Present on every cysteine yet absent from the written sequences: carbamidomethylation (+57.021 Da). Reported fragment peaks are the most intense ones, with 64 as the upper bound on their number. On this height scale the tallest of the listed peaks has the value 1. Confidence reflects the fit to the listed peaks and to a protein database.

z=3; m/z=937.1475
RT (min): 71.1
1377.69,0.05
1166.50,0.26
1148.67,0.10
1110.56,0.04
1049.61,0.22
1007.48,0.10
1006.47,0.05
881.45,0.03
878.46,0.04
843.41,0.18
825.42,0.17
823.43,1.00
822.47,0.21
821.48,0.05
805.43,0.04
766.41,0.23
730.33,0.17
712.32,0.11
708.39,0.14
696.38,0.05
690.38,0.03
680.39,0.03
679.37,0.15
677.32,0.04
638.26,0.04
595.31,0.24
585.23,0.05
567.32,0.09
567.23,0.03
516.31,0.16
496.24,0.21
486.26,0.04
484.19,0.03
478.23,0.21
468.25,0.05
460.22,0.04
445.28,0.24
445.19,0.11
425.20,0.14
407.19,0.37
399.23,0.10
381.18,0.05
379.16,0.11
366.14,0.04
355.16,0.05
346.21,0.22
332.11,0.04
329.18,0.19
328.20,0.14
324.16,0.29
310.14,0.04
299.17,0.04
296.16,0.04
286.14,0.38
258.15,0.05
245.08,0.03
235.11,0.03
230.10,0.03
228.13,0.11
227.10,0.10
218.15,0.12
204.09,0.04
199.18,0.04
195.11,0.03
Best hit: DGILSDEIYCPPETAVLLGSYAVQAK
Reliability: very strong, 99%
Modified residues: only the fixed ones
Elemental formula: C125H197N29O42S
Calculated mass: 2808.3892 Da
Explained intensity: 70%
From protein: Ezrin (Ezr, P26040)
Species: Mus musculus
Observed mass: 2808.421 Da
Stretches of unproven order: D1-I3, D6-E7, P11-A15, A25-K26
Fragment ions:
- int PP, 195.11
- y2+, 218.15
- int PE, 227.10
- int VQ, 228.13
- int YA, 235.11
- int DE, 245.08
- a3+, 258.15
- b3+, 286.14
- int AVQ, 299.17
- int PPE, 324.16
- y3-H2O+, 328.20
- y3-NH3+, 329.18
- int SDE, 332.11
- y3+, 346.21
- int GSYA, 379.16
- b4+, 399.23
- int PPET, 425.20
- int LSDE, 445.19
- y4+, 445.28
- b5-H2O+, 468.25
- int CPPE, 484.19
- b5+, 486.26
- y5+, 516.31
- int PPETAV, 595.31
- y6+, 679.37
- b7-H2O+, 712.32
- b7+, 730.33
- y7+, 766.41
- y8+, 823.43
- b8+, 843.41
- b9+, 1006.47
- y10+, 1049.61
- y11+, 1148.67
- b10+, 1166.50

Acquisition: The sample was sourced from Mus musculus. Sample conditions: strain: GAN-KP gastric cancer cells; material: extracellular vesicles from conditioned medium. Digestion of the proteins employed trypsin. Source instrument: Q Exactive.